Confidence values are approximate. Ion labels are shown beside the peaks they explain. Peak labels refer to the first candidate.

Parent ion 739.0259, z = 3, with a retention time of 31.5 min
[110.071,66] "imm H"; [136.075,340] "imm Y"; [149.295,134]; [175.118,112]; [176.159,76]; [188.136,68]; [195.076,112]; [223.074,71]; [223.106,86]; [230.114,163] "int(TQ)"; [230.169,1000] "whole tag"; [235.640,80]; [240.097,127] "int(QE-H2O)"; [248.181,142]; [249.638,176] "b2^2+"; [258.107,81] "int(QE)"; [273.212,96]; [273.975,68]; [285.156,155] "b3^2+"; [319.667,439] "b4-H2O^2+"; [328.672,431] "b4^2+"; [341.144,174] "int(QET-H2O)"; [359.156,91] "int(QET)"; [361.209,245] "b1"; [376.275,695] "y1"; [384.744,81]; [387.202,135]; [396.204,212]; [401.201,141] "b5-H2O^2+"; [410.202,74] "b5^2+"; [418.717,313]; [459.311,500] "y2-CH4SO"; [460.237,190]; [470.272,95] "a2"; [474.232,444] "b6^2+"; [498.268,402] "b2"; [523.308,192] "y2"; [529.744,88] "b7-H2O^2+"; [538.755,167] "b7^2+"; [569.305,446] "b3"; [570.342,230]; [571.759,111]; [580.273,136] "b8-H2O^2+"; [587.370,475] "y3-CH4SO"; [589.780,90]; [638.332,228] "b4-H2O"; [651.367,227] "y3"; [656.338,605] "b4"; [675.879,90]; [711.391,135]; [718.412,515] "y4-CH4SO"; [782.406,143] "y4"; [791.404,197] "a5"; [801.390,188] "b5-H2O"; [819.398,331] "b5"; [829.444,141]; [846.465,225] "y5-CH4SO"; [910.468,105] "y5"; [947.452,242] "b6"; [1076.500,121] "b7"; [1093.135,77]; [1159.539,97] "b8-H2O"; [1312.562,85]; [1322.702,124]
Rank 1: (tmt)-MHASYQETQQMQM(ox)K(tmt)
ID confidence: 0.99
Runners-up: -
Formula: C87[13C]8H153N23[15N]2O29S3
Calculated monoisotopic mass: 2214.0637 Da
Precursor error: -3.5 ppm
Explained intensity: 78%
Bonds covered: 12 of 13
Organism: Mus musculus
Neutral mass: 2214.056 Da
Stretches of unproven order: T8-Q9

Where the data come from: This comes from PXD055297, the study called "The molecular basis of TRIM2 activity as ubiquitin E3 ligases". Species listed for the study: Homo sapiens and Mus musculus. Recorded for this sample: method: TMT isobaric labelling, high pH reversed-phase fractionation, nanoLC-MS/MS DDA; fraction: fraction 11. Digestion enzyme: trypsin. The method of fragmentation was HCD.